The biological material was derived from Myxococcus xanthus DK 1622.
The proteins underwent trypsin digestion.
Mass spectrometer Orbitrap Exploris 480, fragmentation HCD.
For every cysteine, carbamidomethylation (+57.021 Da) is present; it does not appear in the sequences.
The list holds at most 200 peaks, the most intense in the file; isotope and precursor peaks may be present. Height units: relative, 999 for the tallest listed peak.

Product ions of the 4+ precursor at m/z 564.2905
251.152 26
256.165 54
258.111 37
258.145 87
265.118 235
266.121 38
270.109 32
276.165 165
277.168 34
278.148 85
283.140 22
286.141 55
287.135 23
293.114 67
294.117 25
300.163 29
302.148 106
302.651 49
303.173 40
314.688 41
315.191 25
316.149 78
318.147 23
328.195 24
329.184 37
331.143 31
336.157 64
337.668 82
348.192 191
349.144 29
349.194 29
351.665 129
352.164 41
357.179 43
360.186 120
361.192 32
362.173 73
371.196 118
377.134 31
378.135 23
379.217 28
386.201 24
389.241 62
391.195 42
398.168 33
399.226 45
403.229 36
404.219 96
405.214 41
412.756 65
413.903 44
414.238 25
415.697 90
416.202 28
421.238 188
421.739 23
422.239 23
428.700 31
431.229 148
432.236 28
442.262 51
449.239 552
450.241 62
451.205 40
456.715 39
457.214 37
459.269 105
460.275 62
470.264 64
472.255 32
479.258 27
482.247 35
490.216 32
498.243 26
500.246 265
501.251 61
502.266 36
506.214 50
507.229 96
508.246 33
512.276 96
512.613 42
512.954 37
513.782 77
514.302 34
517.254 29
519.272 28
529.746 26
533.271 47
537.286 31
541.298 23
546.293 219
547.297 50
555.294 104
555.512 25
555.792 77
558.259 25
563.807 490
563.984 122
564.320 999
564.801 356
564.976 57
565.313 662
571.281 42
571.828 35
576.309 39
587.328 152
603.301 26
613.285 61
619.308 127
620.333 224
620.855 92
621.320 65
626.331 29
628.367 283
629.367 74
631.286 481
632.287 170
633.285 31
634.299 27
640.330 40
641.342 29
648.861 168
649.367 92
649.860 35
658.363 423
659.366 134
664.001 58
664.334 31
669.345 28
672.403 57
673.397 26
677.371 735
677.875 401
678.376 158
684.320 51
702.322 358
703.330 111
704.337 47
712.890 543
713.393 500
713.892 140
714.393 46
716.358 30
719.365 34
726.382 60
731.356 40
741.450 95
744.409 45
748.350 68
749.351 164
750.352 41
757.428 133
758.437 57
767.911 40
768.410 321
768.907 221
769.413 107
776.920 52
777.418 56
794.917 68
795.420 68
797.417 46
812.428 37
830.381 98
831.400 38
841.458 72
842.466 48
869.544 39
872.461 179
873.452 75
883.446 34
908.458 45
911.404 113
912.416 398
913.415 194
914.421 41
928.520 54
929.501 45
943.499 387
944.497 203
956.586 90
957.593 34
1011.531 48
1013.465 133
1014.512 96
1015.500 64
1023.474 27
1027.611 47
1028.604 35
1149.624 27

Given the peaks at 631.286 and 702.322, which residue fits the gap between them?
The gap is 71.036, which matches alanine (A), residue mass 71.037.

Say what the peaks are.
  256.17 int AAL
  258.15 y2-H2O
  270.11 int GPD
  283.14 b4-NH3
  300.16 b4
  314.69 y6²⁺
  315.19 y6²⁺ 13C
  316.15 b7²⁺
  329.18 int KAE
  331.14 int MAQ
  351.67 b8²⁺
  352.16 b8²⁺ 13C
  386.20 int GKAE
  389.24 y3
  413.90 y12³⁺
  414.24 y12³⁺ 13C
  415.70 b9²⁺
  416.20 b9²⁺ 13C
  442.26 y4-H2O
  472.26 a6
  500.25 b6
  501.25 b6 13C
  571.83 y11²⁺
  628.37 y6
  629.37 y6 13C
  631.29 b7
  632.29 b7 13C
  633.29 b7 13C2
  648.86 y13²⁺
  649.37 y13²⁺ 13C
  677.37 y14²⁺
  677.88 y14²⁺ 13C
  678.38 y14²⁺ 13C2
  702.32 b8
  703.33 b8 13C
  704.34 b8 13C2
  712.89 y15²⁺
  713.39 y15²⁺ 13C
  713.89 y15²⁺ 13C2
  714.39 y15²⁺ 13C3
  741.45 y7
  748.35 b17-H2O²⁺
  767.91 y16-H2O²⁺
  768.41 y16-NH3²⁺
  768.91 y16-NH3²⁺ 13C
  769.41 y16-NH3²⁺ 13C2
  776.92 y16²⁺
  777.42 y16²⁺ 13C
  830.38 b9
  869.54 y8
  1027.61 y10

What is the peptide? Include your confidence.
GGGKAEMAQAGGPDASKLPAALEK
Estimated confidence: 0.99

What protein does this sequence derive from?
Alanine--tRNA ligase (alaS, Q1D084), residues 864 to 887.